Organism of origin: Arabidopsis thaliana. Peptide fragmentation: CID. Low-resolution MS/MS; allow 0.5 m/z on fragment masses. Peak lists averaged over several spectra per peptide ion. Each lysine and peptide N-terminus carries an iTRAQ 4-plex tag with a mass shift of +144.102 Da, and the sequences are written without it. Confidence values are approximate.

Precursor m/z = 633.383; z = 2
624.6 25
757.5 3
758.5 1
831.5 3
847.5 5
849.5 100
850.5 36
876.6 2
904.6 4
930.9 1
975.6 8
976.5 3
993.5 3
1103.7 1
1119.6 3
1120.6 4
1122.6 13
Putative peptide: KPENFAK
Probability: 98%
Modifications: only the fixed ones
Chemical formula: C50[13C]9H96N13[15N]3O14
Share of listed intensity explained: 85%
Backbone bonds with an ion: 4 of 6
Organism: Arabidopsis thaliana
Residues the ladder does not order: P2-N4
Peak labels:
624.6 25 precursor-H2O++
757.5 3 b(4)+
758.5 1 b(4)+ iso1
831.5 3 y(6)-H2O+
847.5 5 ?
849.5 100 y(6)+
850.5 36 y(6)+ iso1
876.6 2 ?
904.6 4 b(5)+
930.9 1 ?
975.6 8 b(6)+
976.5 3 b(6)+ iso1
993.5 3 ?
1103.7 1 ?
1119.6 3 ?
1120.6 4 ?
1122.6 13 ?